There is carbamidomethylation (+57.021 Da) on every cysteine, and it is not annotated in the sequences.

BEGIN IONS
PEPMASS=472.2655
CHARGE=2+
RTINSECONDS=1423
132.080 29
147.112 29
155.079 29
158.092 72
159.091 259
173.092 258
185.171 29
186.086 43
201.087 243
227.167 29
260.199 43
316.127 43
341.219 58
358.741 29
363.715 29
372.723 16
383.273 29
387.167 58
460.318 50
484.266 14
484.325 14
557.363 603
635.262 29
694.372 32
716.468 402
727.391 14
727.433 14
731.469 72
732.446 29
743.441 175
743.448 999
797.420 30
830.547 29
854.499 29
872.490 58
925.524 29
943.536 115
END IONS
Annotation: 147.112 = y1; 260.199 = y2; 460.318 = y4; 557.363 = y5; 743.448 = y6; 872.490 = y7; 201.087 = b2; 387.167 = b3; 797.420 = b7; 363.715 = y6-NH3++; 173.092 = a2; 316.127 = int EW; 159.091 = imm W
Candidates, best first:
#1 AEWPSLIK [secure]
PTMs: none
Monoisotopic mass: 942.5175 Da
Matched intensity: 67%
Measured neutral mass: 942.516 Da
Residues whose order the peaks leave open: S5-L6

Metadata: The sample: organism: Schwanniomyces etchellsii; strain: CECT 11406; material: yeast cells. Proteolysis was carried out with trypsin. Tandem mass spectra were obtained on TripleTOF 6600+.